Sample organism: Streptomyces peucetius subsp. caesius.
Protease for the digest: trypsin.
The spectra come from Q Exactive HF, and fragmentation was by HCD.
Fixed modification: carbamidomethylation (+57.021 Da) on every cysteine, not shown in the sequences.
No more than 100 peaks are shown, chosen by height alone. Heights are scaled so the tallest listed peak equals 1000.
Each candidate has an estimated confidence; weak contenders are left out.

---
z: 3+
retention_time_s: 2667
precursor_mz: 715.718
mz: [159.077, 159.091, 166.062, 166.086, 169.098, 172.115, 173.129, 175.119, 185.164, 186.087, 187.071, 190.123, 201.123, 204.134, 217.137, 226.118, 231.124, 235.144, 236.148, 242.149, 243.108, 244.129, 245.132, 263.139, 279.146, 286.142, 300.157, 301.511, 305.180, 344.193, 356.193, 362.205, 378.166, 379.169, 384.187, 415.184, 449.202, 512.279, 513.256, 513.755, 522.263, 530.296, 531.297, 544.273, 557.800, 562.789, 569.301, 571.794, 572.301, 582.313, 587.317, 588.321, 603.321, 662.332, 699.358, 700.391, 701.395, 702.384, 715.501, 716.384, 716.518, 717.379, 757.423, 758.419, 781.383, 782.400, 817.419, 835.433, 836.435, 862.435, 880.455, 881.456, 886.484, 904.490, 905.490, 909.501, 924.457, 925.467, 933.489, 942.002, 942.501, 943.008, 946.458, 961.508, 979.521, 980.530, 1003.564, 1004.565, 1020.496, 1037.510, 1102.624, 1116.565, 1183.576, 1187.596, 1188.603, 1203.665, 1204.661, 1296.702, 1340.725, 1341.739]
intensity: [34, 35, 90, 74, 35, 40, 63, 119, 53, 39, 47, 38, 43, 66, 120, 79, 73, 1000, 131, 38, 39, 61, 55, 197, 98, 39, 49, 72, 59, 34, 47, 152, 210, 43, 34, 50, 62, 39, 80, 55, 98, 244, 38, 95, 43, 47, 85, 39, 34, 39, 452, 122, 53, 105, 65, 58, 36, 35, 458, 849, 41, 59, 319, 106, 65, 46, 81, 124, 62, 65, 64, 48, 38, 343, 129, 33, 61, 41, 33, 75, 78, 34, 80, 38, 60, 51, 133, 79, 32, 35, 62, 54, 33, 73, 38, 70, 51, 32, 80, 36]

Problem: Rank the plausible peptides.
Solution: YVDAIDKHTVVFGIGPAGTGK
Match confidence: 99%
Alternatives: none found

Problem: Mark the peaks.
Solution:
ion	m/z
int GT	159.077
int PA	169.098
int TV-CO	173.129
int DA	187.071
int TV	201.123
y(2)	204.134
int GPA	226.118
a(2)	235.144
a(2)+i	236.148
int DK	244.129
b(2)	263.139
int VDA	286.142
int DAI	300.157
y(3)	305.180
y(4)-H2O	344.193
y(4)	362.205
b(3)	378.166
b(3)+i	379.169
int PAGTG	384.187
int DAID	415.184
b(4)	449.202
y(6)-H2O	512.279
b(9)-H2O²⁺	513.256
b(9)-H2O²⁺+i	513.755
b(9)²⁺	522.263
y(6)	530.296
y(6)+i	531.297
b(5)-H2O	544.273
b(10)-H2O²⁺	562.789
y(7)-H2O	569.301
b(10)²⁺	571.794
b(10)²⁺+i	572.301
y(7)	587.317
y(7)+i	588.321
y(8)	700.391
y(8)+i	701.395
y(9)	757.423
y(10)-H2O	886.484
y(10)	904.490
y(10)+i	905.490
b(8)-H2O	924.457
b(8)-H2O+i	925.467
y(19)-NH3²⁺	933.489
y(19)²⁺	942.002
y(19)²⁺+i	942.501
y(19)²⁺+2i	943.008
y(11)	1003.564
y(11)+i	1004.565
y(12)	1102.624
y(13)	1203.665
y(13)+i	1204.661
y(14)	1340.725
y(14)+i	1341.739
Likely also present: MLAGLEDVNGGSIR [z=2] - y(1) 175.119, b(2) 245.132, y(6) 603.321, y(7) 702.384, y(8) 817.419, y(9) 946.458, y(11) 1116.565, y(12) 1187.596